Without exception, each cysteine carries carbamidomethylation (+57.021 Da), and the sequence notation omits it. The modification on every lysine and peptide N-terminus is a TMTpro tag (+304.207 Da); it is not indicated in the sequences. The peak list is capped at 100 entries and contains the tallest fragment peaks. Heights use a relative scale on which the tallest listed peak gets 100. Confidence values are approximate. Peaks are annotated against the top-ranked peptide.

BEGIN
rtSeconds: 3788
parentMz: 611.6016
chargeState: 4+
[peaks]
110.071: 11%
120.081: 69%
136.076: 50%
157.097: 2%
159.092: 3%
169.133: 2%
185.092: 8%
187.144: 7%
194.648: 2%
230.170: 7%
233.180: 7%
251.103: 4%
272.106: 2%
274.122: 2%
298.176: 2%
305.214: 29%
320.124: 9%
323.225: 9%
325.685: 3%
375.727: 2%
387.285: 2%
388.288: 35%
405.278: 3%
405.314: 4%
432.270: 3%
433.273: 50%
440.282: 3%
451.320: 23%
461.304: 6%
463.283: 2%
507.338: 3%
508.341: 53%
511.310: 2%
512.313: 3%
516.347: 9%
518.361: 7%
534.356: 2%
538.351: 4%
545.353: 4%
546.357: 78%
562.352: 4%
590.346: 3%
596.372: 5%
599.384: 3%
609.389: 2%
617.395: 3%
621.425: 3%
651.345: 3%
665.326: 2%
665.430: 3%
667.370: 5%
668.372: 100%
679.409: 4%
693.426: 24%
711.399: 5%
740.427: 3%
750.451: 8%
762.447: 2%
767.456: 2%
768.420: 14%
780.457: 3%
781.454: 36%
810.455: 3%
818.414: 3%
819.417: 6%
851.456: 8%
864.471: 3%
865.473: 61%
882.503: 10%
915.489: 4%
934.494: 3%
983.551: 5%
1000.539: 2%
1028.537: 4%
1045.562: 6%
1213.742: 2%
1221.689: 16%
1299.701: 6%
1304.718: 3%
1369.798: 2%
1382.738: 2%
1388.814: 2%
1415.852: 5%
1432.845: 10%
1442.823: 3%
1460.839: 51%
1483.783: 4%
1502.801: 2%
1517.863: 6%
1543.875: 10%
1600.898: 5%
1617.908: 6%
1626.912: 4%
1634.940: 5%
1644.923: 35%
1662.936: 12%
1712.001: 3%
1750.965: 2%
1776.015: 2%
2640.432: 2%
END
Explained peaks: 451.320 y1 +K, 508.341 y2 +G, 668.372 y3 +C, 781.454 y4 +I, 882.503 y5 +T, 983.551 y6 +T, 1415.852 y7 +K, 1750.965 y10 +GDY, 433.273 b1 +Q, 546.357 b2 +I, 693.426 b3 +F, 750.451 b4 +G, 865.473 b5 +D, 1028.537 b6 +Y, 1460.839 b7 +K, 1662.936 b9 +TT, 1776.015 b10 +I, 651.345 y3-NH3, 1442.823 b7-H2O, 1543.875 b8-H2O, 1644.923 b9-H2O, 405.278 a1, 518.361 a2, 665.430 a3, 1000.539 a6, 1432.845 a7, 1634.940 a9, 274.122 internal IC, 320.124 internal FGD, 516.347 internal KT-H2O, 534.356 internal KT, 596.372 internal YK, 711.399 internal DYK, 768.420 internal GDYK, 120.081 immonium F, 136.076 immonium Y, 305.214 whole tag
Proposed sequence: QIFGDYKTTICGK
P(correct): 0.99
Modified residues: only the fixed ones
Matched intensity: 74%
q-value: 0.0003
Measured neutral mass: 2442.377 Da

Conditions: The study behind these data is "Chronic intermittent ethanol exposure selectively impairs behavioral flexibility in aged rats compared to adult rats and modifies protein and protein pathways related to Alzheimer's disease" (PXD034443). Sample species: Rattus norvegicus. Sample details: material: hippocampus; time: young adult (8 weeks old at start); tmt mix: ethanol gavage and water gavage rats; fraction: 18. Protein cleavage by trypsin. Acquisition was done on Q Exactive HF.